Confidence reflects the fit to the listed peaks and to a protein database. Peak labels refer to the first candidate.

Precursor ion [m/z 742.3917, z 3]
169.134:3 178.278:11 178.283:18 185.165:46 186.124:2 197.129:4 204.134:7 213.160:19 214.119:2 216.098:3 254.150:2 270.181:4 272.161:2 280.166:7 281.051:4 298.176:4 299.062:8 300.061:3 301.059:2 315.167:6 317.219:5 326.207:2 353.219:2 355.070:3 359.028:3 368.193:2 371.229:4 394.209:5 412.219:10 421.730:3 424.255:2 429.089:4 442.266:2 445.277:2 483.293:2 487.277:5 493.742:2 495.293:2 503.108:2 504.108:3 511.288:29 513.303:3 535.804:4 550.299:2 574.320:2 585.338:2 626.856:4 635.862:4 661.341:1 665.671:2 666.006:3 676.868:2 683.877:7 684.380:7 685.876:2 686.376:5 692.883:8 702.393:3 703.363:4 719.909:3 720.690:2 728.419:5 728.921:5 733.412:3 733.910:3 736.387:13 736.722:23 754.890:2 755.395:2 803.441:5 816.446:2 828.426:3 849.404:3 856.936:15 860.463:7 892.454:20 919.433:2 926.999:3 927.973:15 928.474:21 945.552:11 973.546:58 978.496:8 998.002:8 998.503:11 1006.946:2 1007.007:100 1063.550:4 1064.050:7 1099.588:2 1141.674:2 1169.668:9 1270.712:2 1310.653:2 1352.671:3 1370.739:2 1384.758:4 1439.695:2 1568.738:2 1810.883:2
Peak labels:
204.134 y2
317.219 y3
445.277 y4
574.320 y5
703.363 y6
816.446 y7
1352.671 y11
754.890 y12++
828.426 y13++
856.936 y14++
892.454 y15++
927.973 y16++
978.496 y17++
1007.007 y18++
1063.550 y19++
213.160 b2
270.181 b3
371.229 b4
442.266 b5
513.303 b6
186.124 y2-H2O
998.002 y18-H2O++
998.503 y18-NH3++
353.219 b4-H2O
424.255 b5-H2O
495.293 b6-H2O
185.165 a2
736.387 precursor-H2O+++
736.722 precursor-NH3+++
254.150 IGT-H2O internal
272.161 IGT internal
755.395 y12++ isotope
928.474 y16++ isotope
1064.050 y19++ isotope
Assignment: VIGTAAGFRPFEYLEEQIGK (confidence 98%)
Modifications: none; Molecular formula: C103H157N25O30; Calculated monoisotopic mass: 2224.1528 Da; Explained intensity: 52%; From protein: Putative phosphatase YhcW (yhcW, P54607); Residues: 43-62; Organism: Bacillus subtilis; Precursor neutral mass: 2224.153 Da; Order not fixed by the main ion series: P10-Y13, G19-K20

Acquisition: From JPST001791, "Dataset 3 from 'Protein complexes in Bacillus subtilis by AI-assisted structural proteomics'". The sample material stems from Bacillus subtilis subsp. subtilis str. 168. Enzyme used for proteolysis: trypsin. Which instrument? Orbitrap Fusion Lumos.